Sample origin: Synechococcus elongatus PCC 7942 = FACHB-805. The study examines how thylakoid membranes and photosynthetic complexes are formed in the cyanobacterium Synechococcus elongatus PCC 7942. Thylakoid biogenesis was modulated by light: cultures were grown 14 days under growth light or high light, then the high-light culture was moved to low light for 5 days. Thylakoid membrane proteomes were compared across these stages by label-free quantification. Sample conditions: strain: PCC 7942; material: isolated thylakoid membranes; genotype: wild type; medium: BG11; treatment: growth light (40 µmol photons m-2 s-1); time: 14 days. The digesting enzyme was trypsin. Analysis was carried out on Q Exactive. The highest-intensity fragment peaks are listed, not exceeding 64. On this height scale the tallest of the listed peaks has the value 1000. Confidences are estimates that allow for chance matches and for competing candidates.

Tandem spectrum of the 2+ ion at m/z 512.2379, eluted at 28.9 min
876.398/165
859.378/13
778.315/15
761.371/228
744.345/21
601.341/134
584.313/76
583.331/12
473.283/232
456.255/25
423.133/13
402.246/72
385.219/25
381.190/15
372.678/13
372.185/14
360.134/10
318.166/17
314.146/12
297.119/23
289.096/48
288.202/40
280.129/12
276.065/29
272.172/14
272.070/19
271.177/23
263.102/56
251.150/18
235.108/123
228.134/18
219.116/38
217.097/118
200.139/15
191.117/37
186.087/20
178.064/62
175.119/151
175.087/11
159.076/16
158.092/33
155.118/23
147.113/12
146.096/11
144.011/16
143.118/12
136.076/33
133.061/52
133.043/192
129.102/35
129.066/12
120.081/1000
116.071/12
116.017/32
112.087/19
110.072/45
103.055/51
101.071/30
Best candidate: FDC[+57.0215]QANLR (prob. 99%)
PTMs: carbamidomethylation on C3; Calculated mass: 1022.4604 Da; Precursor mass error: +0.9 ppm; Bond coverage: 7 of 7; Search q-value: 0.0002; Measured neutral mass: 1022.461 Da
Assigned peaks:
120.081,imm(F)
473.283,y4
761.371,y6
133.043,imm(C(cam))
876.398,y7
175.119,y1
601.341,y5
235.108,a2
584.313,y5-NH3
402.246,y3
263.102,b2
289.096,int(C[+57.0215]Q)
288.202,y2
158.092,y1-NH3
101.071,imm(Q)
276.065,int(DC[+57.0215])
385.219,y3-NH3
456.255,y4-NH3
271.177,y2-NH3
744.345,y6-NH3
186.087,int(AN)
112.087,imm(R-NH3)
228.134,int(NL)
200.139,int(NL-CO)
381.190,y6(2+)
423.133,b3
372.678,y6-NH3(2+)
859.378,y7-NH3
314.146,int(QAN)
360.134,int(C[+57.0215]QA)